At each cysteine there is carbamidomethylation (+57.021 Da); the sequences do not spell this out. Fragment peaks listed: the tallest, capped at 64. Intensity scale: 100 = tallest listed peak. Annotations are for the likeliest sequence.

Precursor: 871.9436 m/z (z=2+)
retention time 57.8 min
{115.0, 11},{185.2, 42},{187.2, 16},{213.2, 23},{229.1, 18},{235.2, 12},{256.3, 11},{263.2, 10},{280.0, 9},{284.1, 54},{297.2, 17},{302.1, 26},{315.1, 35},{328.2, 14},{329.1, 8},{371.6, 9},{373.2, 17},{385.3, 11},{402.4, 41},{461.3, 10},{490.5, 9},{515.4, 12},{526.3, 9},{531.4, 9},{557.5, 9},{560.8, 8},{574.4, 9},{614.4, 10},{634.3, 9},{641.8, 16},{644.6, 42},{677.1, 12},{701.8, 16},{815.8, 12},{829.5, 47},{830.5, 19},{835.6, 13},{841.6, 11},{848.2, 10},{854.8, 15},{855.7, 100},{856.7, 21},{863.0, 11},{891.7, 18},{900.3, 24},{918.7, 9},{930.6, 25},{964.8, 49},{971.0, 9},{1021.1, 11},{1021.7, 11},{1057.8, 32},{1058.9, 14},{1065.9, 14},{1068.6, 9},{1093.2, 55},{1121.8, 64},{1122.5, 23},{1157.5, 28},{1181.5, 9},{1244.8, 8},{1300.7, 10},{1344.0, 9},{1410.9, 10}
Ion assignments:
a2 185.2
b2 213.2
y3-H2O 297.2
y3 315.1
b3 328.2
y4-NH3 385.3
y4 402.4
y5 515.4
b6 557.5
y6 644.6
y16++ 815.8
precursor-H2O++ 863.0
y10 1057.8
y10 M+1 1058.9
y13 1300.7
b14-H2O 1410.9
Candidates: {"LVDDGGESVQVELSPAK": 0.99}
Theoretical neutral mass: 1741.8734 Da
Precursor mass error: -0.4 ppm
Share of listed intensity explained: 26%
Bond coverage: 10 of 16
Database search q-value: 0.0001
Neutral mass: 1741.873 Da
Stretches of unproven order: S8-V11, P15-K17

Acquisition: The sample derives from Methylorubrum extorquens PA1. Conditions of this sample: strain: PA1; material: bacterial cells. Enzyme: trypsin. The peptide ions were fragmented by HCD; the mass spectrometer was Orbitrap Fusion. Fragment masses are of low resolution, good to about 0.5 m/z.